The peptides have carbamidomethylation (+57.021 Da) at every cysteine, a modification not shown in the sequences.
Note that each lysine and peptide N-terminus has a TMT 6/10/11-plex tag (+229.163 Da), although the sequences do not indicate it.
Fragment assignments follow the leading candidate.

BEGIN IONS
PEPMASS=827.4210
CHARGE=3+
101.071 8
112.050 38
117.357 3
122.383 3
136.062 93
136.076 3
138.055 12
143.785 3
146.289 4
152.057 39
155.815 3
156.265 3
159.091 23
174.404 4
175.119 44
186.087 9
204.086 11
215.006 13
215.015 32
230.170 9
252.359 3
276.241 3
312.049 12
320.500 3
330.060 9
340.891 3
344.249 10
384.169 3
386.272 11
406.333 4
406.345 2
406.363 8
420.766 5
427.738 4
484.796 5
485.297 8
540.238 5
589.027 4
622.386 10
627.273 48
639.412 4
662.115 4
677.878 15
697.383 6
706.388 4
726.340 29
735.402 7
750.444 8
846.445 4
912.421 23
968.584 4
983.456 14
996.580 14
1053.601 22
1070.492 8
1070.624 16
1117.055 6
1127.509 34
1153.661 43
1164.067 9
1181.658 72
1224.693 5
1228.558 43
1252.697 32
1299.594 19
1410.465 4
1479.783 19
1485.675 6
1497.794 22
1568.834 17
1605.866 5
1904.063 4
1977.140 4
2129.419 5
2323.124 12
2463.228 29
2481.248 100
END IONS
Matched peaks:
175.119	y1
540.238	y4
627.273	y5
726.340	y6
912.421	y7
983.456	y8
1070.492	y9
1127.509	y10
1228.558	y11
1299.594	y12
386.272	b1
639.412	b4
996.580	b7
1053.601	b8
1181.658	b9
1252.697	b10
1497.794	b13
1568.834	b14
622.386	b4-NH3
750.444	b5-NH3
1479.783	b13-H2O
968.584	a7
1153.661	a9
1224.693	a10
186.087	QG internal
101.071	immonium Q
136.076	immonium Y
159.091	immonium W
230.170	cleaved tag
Likeliest peptide: RPGVQTQGQATGSAWVSSYDR
ID confidence: 99%
PTMs: only the fixed ones
Elemental formula: C103[13C]4H167N32[15N]O35
Precursor error: +0.2 ppm
Explained intensity: 51%
Backbone bonds with an ion: 14 of 20
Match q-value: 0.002
From protein: Cornulin (CRNN, Q9UBG3)
Taxon: Homo sapiens
Neutral mass: 2479.241 Da
Specificity: one end was not made by the enzyme
Order not fixed by the main ion series: P2-V4, Q5-Q7, S18-D20

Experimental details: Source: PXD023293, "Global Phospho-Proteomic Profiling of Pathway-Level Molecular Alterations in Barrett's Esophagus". Derived from Homo sapiens. Sample conditions: material: esophageal biopsy; multiplexed: Barrett's esophagus, paired adjacent normal and non-Barrett's control biopsies. Proteins were digested with trypsin. Data were collected on Q Exactive HF-X. Fragment m/z values are singly charged equivalents where a charge could be assigned, and as recorded otherwise.